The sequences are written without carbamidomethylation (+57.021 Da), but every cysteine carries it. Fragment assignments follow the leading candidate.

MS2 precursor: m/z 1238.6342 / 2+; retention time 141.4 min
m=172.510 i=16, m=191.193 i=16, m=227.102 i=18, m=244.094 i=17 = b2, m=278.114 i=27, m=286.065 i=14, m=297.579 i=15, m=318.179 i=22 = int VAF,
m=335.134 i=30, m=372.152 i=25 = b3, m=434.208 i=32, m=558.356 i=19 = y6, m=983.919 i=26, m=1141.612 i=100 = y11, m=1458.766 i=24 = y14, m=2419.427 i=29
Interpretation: DQQYGDIVVAFVPDEEIGLLGAK - 60%
Measured neutral mass: 2475.254 Da

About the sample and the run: The sample: organism: Bdellovibrio bacteriovorus; material: cells; extract: whole cell extract; method: Q Exactive, HCD, 120 min gradient. Protein cleavage by trypsin. Fragmentation was done with HCD.